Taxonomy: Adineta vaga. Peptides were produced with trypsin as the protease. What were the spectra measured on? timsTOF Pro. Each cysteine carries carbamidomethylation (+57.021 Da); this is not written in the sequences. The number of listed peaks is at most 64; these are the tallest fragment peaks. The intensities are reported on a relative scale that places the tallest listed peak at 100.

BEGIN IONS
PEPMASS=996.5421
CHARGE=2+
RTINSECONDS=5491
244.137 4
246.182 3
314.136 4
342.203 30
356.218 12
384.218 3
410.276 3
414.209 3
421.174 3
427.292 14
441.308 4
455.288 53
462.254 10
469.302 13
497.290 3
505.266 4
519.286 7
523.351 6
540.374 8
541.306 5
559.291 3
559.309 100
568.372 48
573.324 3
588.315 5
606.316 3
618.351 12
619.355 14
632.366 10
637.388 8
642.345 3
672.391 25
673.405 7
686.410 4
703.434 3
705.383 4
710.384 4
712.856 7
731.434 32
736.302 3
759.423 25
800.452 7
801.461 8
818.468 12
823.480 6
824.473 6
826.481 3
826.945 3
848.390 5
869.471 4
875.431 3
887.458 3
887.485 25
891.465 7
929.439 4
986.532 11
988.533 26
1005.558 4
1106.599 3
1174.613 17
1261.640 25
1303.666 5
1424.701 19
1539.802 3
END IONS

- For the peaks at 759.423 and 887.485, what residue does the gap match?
  Observed difference: 128.062. Matching residue: glutamine (Q). Residue mass: 128.059.

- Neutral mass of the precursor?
  Using (m/z − 1.00728) × 2, the mass is 1991.070 Da.

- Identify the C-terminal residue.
  Lysine, symbol K.

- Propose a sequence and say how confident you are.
  VIELLYSWTQSIPSEVK
Estimated probability: 99%

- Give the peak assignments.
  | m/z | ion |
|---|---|
| 246.182 | y2 |
| 314.136 | PSE internal |
| 342.203 | b3 |
| 356.218 | IEL internal |
| 427.292 | a4 |
| 455.288 | b4 |
| 462.254 | y4 |
| 469.302 | IELL internal |
| 519.286 | ELLY internal |
| 540.374 | a5 |
| 559.309 | y5 |
| 568.372 | b5 |
| 672.391 | y6 |
| 712.856 | y12^2 |
| 731.434 | b6 |
| 759.423 | y7 |
| 800.452 | b7-18 |
| 818.468 | b7 |
| 869.471 | y8-18 |
| 887.485 | y8 |
| 986.532 | b8-18 |
| 988.533 | y9 |
| 1174.613 | y10 |
| 1261.640 | y11 |
| 1303.666 | b11-17 |
| 1424.701 | y12 |

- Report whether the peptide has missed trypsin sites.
  No missed cleavages.

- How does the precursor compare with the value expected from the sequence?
  Since the calculated m/z is 996.5380, the error works out to +4.1 ppm.

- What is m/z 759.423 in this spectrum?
  m/z: 759.423 | Ion: y7 | Description: the last 7 residues (SIPSEVK), charge 1+

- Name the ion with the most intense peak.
  The ion y5 gives the peak at m/z 559.309; it corresponds to the last 5 residues (PSEVK), charge 1+.